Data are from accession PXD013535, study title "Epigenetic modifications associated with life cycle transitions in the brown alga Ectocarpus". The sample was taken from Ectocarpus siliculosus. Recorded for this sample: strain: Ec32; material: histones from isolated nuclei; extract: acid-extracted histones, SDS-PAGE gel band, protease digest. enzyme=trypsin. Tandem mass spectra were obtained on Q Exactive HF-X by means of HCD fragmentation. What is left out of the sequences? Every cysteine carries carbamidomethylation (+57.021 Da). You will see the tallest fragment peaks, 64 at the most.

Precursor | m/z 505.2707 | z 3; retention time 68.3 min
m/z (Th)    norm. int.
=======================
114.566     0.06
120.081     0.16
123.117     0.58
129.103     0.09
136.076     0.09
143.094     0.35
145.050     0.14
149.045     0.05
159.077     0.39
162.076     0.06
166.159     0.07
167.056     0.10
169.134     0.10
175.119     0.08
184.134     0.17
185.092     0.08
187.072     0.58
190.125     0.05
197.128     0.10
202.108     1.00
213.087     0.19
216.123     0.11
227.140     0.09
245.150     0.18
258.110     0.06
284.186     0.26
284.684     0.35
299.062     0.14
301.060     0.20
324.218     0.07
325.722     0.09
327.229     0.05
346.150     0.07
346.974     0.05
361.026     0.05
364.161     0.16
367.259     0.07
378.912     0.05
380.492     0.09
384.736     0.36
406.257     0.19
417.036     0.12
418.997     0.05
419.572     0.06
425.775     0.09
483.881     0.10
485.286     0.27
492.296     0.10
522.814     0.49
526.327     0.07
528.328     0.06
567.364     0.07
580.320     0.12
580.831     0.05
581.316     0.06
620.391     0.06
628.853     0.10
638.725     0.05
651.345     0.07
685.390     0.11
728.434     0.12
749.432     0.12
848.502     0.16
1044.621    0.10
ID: DAAPDPVVEKFLGR
Probability: 99%
PTMs: none
Formula: C68H108N18O21
Precursor mass error: -2.2 ppm
Explained intensity: 27%
Bond coverage: 9 of 13
Protein: Glucose-6-phosphate 1-dehydrogenase (G6PDH, D7FLD0)
Organism: Ectocarpus siliculosus
Residues whose order the peaks leave open: D1-A2, P6-V7, F11-G13
Explained peaks: b2 at 187.072, y9(2+) at 522.814, a2 at 159.077, y7 at 848.502, F immonium at 120.081, y6 at 749.432, y10(2+) at 580.320, y9 at 1044.621, y11(2+) at 628.853, y4 at 492.296, y1 at 175.119, y11(3+) at 419.572, b3 at 258.110, y5 at 620.391